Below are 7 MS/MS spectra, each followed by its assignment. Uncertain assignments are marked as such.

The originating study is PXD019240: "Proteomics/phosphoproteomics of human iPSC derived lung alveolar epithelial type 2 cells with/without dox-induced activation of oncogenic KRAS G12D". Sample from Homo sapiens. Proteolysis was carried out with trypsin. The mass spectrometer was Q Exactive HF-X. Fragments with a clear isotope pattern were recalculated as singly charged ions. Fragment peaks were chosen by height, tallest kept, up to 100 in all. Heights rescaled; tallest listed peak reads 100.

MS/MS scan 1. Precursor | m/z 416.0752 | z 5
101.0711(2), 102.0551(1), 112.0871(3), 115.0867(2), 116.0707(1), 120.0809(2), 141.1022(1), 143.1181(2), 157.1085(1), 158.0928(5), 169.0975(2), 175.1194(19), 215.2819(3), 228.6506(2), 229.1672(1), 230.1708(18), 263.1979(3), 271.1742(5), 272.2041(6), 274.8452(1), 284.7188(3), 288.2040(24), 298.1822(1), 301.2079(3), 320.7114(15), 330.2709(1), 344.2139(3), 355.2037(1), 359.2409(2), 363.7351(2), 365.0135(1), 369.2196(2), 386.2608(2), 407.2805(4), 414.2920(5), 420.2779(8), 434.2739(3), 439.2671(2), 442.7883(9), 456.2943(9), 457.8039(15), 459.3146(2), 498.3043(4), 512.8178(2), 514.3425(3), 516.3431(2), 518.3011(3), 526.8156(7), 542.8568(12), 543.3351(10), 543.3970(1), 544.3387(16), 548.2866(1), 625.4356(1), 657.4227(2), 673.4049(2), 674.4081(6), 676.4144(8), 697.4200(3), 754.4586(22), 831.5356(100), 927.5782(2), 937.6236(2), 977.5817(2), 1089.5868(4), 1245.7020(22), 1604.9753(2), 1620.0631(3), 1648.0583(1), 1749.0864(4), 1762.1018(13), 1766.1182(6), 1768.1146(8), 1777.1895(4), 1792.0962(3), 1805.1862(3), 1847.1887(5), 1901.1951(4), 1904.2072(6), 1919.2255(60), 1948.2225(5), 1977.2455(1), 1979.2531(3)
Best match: [TMT6plex]-NFEK[TMT6plex]LK[TMT6plex]K[TMT6plex]PR (75%)
Fragment ions: 102.0551 (imm E), 112.0871 (imm R-NH3), 120.0809 (imm F), 157.1085 (y1-H2O+), 158.0928 (y1-NH3+), 175.1194 (y1+), 230.1708 (cleaved tag), 344.2139 (b1+), 977.5817 (b4+), 1777.1895 (a7+), 1805.1862 (b7+)

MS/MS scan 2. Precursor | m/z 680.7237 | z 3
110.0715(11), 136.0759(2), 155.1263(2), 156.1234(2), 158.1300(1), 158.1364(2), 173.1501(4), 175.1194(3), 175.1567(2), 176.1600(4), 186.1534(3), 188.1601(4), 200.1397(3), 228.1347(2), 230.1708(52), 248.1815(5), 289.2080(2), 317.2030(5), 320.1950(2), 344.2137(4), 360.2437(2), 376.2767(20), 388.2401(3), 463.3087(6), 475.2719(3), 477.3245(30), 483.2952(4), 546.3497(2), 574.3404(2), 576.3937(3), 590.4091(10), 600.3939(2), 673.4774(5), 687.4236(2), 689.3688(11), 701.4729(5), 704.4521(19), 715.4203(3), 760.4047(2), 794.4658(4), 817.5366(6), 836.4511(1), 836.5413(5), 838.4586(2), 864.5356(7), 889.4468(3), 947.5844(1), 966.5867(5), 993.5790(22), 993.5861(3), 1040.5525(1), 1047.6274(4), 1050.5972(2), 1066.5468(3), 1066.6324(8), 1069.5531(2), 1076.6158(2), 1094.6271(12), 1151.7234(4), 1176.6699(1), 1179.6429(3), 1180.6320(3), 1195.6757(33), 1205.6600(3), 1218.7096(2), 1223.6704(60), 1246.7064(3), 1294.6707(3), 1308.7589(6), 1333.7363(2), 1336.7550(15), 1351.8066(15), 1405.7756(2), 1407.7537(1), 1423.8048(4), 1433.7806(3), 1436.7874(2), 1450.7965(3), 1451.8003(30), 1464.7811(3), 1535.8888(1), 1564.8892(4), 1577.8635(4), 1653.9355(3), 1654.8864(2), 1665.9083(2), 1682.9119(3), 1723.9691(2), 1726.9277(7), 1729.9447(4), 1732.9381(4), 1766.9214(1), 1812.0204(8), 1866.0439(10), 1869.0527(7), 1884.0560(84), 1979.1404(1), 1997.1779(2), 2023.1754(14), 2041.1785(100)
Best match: [TMT6plex]-SASVDAEK[TMT6plex]SMLSK[TMT6plex] (90%)
Theoretical neutral mass: 2039.1541 Da
Bond coverage: 12 of 12
Residues the ladder does not order: none
Fragment ions: 230.1708 (cleaved tag), 289.2080 (a1+), 317.2030 (b1+), 360.2437 (a2+), 376.2767 (y1+), 388.2401 (b2+), 463.3087 (y2+), 475.2719 (b3+), 546.3497 (a4+), 574.3404 (b4+), 576.3937 (y3+), 689.3688 (b5+), 760.4047 (b6+), 794.4658 (y5+), 889.4468 (b7+), 1151.7234 (y6+), 1218.7096 (a8+), 1246.7064 (b8+), 1333.7363 (b9+), 1351.8066 (y8+), 1436.7874 (a10+), 1464.7811 (b10+), 1577.8635 (b11+), 1723.9691 (y12+)

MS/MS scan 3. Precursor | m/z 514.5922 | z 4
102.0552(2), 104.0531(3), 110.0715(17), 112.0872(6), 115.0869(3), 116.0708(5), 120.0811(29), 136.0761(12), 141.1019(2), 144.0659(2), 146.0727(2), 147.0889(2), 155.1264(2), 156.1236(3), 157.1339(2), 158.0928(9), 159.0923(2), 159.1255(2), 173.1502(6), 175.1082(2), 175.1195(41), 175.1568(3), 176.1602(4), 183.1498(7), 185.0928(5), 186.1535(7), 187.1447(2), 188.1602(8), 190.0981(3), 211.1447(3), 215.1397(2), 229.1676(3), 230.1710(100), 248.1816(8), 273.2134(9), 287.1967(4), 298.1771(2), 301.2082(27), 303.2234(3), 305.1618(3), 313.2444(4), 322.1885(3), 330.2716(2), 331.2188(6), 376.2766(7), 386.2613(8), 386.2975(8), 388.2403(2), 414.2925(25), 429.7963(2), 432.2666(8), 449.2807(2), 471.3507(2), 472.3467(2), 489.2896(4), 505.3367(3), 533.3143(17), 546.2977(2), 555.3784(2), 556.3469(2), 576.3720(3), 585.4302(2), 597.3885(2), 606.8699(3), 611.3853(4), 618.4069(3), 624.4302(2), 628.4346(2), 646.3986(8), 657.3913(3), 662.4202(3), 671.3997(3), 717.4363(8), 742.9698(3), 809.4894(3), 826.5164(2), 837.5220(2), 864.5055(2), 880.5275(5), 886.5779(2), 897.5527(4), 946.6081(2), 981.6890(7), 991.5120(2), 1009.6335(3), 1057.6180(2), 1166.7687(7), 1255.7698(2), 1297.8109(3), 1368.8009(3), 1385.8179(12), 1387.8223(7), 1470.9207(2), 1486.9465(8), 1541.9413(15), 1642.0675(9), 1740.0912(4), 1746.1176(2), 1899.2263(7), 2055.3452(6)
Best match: [TMT6plex]-AIPIK[TMT6plex]QGMLLK[TMT6plex]R (99%)
Theoretical neutral mass: 2054.3371 Da
Bond coverage: 8 of 11
Residues the ladder does not order: P3-I4, L9-K11
Fragment ions: 104.0531 (imm M), 112.0872 (imm R-NH3), 158.0928 (y1-NH3+), 175.1195 (y1+), 230.1710 (cleaved tag), 273.2134 (a1+), 301.2082 (b1+), 386.2975 (a2+), 414.2925 (b2+), 555.3784 (b6++), 624.4302 (b4+), 628.4346 (y3-NH3+), 946.6081 (y6+), 981.6890 (b5+), 1166.7687 (b7+), 1297.8109 (b8+), 1642.0675 (y10+), 2055.3452 (precursor+)

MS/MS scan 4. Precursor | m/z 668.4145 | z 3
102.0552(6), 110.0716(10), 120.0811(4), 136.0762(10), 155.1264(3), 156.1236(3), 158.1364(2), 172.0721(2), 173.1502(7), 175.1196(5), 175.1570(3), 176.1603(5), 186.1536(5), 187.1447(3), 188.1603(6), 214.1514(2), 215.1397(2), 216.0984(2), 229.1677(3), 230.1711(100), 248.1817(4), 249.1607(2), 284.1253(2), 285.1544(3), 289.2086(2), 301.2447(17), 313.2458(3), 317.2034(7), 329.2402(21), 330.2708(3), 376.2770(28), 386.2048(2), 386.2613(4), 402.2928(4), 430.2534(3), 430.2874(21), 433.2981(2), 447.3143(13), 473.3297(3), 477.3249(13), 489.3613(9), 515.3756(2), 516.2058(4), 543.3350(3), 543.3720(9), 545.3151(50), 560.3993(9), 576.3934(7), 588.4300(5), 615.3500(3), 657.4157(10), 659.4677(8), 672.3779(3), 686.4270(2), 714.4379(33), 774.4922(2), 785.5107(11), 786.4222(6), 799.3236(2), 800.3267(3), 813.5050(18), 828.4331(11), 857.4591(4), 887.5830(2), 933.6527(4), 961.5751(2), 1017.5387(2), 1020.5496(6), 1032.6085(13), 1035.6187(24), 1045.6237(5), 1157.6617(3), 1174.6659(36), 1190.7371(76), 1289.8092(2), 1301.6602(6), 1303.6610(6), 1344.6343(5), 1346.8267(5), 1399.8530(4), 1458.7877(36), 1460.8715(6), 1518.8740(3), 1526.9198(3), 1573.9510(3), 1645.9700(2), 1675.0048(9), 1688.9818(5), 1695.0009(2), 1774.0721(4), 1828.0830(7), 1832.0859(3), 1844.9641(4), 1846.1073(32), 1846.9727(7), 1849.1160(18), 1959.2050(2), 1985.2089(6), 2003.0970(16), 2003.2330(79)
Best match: [TMT6plex]-VTLNGVPC[Carbamidomethyl]K[TMT6plex]VTK[TMT6plex] (99%)
Theoretical neutral mass: 2002.2218 Da
Bond coverage: 10 of 11
Protein match: Plexin-B2 (PLXNB2, O15031)
Taxon: Homo sapiens
Residues the ladder does not order: P7-C8
Fragment ions: 230.1711 (cleaved tag), 285.1544 (int. LNG), 301.2447 (a1+), 329.2402 (b1+), 376.2770 (y1+), 386.2048 (int. TLNG), 402.2928 (a2+), 430.2874 (b2+), 477.3249 (y2+), 515.3756 (a3+), 543.3720 (b3+), 576.3934 (y3+), 615.3500 (int. PC[Carbamidomethyl]K[TMT6plex]), 657.4157 (b4+), 714.4379 (b5+), 785.5107 (a6+), 813.5050 (b6+), 933.6527 (y4+), 1190.7371 (y6+), 1289.8092 (y7+), 1346.8267 (y8+), 1460.8715 (y9+), 1526.9198 (b10+), 1573.9510 (y10+), 1675.0048 (y11+), 2003.2330 (precursor+)

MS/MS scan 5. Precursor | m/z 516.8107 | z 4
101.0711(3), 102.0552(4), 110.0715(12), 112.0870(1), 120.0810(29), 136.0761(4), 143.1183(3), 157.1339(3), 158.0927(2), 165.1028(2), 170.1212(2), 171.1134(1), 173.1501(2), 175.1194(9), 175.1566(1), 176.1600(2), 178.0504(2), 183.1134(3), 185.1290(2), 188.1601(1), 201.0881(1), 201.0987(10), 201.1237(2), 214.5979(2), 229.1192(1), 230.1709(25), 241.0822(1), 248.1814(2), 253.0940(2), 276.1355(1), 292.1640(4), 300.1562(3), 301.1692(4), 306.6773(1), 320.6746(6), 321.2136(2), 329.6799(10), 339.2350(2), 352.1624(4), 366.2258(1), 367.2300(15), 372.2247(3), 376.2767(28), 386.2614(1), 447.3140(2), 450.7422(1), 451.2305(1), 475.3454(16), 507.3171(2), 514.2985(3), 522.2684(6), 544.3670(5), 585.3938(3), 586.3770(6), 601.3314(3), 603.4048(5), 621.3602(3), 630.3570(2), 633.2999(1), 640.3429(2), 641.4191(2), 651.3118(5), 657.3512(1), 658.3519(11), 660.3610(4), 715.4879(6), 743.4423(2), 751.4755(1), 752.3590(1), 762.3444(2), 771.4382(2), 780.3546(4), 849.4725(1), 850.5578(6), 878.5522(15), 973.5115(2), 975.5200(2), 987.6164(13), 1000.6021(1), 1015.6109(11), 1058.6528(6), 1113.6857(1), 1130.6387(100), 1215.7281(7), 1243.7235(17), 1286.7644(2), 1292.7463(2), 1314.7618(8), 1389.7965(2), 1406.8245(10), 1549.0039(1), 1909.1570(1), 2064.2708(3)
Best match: [TMT6plex]-QK[TMT6plex]YHDLAFQVK[TMT6plex] (99%)
Theoretical neutral mass: 2063.2136 Da
Bond coverage: 9 of 10
Protein match: Protein capicua homolog (CIC, Q96RK0)
Taxon: Homo sapiens
Residues the ladder does not order: Q1-K2
Fragment ions: 101.0711 (imm Q), 110.0715 (imm H), 120.0810 (imm F), 136.0761 (imm Y), 157.1339 (int. LA-CO), 185.1290 (int. LA), 201.1237 (int. DL-CO), 229.1192 (int. DL), 230.1709 (cleaved tag), 253.0940 (int. HD), 276.1355 (int. FQ), 300.1562 (int. DLA), 367.2300 (y4-NH3++), 376.2767 (y1+), 475.3454 (y2+), 585.3938 (y3-H2O+), 586.3770 (y3-NH3+), 603.4048 (y3+), 715.4879 (b2+), 850.5578 (a3+), 878.5522 (b3+), 987.6164 (a4+), 1015.6109 (b4+), 1130.6387 (b5+), 1215.7281 (a6+), 1243.7235 (b6+), 1286.7644 (a7+), 1314.7618 (b7+)

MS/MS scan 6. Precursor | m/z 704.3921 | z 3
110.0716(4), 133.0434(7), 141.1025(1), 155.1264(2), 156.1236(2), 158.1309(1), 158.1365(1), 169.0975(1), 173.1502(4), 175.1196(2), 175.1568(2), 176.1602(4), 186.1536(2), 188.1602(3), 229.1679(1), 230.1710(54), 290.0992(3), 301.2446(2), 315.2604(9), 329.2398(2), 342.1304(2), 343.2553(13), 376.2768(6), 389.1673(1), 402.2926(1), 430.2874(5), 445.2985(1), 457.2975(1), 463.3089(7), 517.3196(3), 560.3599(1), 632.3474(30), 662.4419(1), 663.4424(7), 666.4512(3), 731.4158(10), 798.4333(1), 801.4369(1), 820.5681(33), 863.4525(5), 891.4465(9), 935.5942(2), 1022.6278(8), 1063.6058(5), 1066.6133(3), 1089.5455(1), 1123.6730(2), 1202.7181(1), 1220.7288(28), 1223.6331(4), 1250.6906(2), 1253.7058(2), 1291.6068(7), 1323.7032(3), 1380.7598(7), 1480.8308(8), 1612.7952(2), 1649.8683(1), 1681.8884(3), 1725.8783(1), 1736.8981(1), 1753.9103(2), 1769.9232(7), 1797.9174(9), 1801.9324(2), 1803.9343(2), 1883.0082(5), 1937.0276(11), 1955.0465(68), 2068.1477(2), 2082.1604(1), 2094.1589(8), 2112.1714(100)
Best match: [TMT6plex]-LSSDVC[Carbamidomethyl]PTSDK[TMT6plex]SK[TMT6plex] (99%)
Theoretical neutral mass: 2110.1549 Da
Bond coverage: 12 of 12
Protein match: Cation-independent mannose-6-phosphate receptor (IGF2R, P11717)
Taxon: Homo sapiens
Residues the ladder does not order: none
Fragment ions: 133.0434 (imm C(cam)), 230.1710 (cleaved tag), 290.0992 (int. SSD), 315.2604 (a1+), 343.2553 (b1+), 376.2768 (y1+), 389.1673 (int. SSDV), 402.2926 (a2+), 430.2874 (b2+), 445.2985 (y2-H2O+), 463.3089 (y2+), 517.3196 (b3+), 632.3474 (b4+), 731.4158 (b5+), 820.5681 (y3+), 863.4525 (a6+), 891.4465 (b6+), 935.5942 (y4+), 1022.6278 (y5+), 1089.5455 (b8+), 1123.6730 (y6+), 1202.7181 (y7-H2O+), 1220.7288 (y7+), 1291.6068 (b10+), 1380.7598 (y8+), 1681.8884 (y11+)

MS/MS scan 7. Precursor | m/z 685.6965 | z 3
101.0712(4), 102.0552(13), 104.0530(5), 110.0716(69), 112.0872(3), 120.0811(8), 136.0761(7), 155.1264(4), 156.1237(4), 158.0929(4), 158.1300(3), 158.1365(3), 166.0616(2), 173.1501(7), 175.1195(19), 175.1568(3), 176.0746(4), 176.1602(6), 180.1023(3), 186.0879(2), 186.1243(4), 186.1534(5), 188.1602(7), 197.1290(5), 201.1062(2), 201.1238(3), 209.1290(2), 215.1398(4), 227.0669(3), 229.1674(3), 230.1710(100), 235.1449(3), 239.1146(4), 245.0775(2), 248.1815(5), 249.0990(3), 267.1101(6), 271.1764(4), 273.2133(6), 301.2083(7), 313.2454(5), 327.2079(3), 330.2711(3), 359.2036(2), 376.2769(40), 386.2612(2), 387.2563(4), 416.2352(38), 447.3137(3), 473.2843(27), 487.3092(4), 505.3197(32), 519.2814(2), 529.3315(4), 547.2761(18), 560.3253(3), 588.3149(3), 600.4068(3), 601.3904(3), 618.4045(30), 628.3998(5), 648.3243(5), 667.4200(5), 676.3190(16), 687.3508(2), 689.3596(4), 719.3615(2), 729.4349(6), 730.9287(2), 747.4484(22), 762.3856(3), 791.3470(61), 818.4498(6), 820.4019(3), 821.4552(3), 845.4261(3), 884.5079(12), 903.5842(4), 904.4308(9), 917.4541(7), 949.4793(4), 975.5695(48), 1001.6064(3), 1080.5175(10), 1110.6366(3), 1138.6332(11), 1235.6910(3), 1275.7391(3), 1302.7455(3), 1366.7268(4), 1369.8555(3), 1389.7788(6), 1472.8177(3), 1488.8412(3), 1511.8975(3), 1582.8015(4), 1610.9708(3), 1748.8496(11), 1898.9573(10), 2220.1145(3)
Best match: [TMT6plex]-WK[TMT6plex]SDYPMTDGQLR (99%)
Theoretical neutral mass: 2054.0661 Da
Bond coverage: 8 of 12
Residues the ladder does not order: W1-K2, S3-D4, G10-L12
Fragment ions: 101.0712 (imm Q), 104.0530 (imm M), 112.0872 (imm R-NH3), 136.0761 (imm Y), 158.0929 (y1-NH3+), 175.1195 (y1+), 230.1710 (cleaved tag), 271.1764 (y2-NH3+), 387.2563 (b2++), 473.2843 (y4+), 588.3149 (y5+), 689.3596 (y6+), 820.4019 (y7+), 917.4541 (y8+), 975.5695 (b4+), 1080.5175 (y9+), 1110.6366 (a5+), 1138.6332 (b5+), 1235.6910 (b6+), 1366.7268 (b7+), 1582.8015 (b9+)